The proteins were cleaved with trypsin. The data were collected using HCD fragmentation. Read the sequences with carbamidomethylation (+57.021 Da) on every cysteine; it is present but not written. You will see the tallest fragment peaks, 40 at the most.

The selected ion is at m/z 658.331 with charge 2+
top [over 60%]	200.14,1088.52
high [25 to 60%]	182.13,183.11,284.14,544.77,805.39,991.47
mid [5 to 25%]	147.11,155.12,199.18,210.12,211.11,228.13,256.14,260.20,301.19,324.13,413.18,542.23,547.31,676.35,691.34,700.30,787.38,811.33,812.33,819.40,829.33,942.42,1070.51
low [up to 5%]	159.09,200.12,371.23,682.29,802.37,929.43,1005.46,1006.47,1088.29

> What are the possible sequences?
QVPWEEGTEIK, probability 0.99

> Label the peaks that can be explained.
147.11 [y1]; 159.09 [imm W]; 200.14 [a2]; 210.12 [b2-H2O]; 211.11 [b2-NH3]; 228.13 [b2]; 256.14 [PW-CO internal]; 260.20 [y2]; 284.14 [PW internal]; 371.23 [y3-H2O]; 413.18 [PWE internal]; 542.23 [PWEE internal]; 544.77 [y9++]; 547.31 [y5]; 676.35 [y6]; 700.30 [PWEEGT internal]; 787.38 [y7-H2O]; 805.39 [y7]; 991.47 [y8]; 1070.51 [y9-H2O]; 1088.52 [y9]
Probably mixed in: ILGEHPGDGEFQFNEGPK/3 at m/z 657.65, with 301.19 [y3]; 691.34 [y6]; 819.40 [b8]; 1005.46 [b10]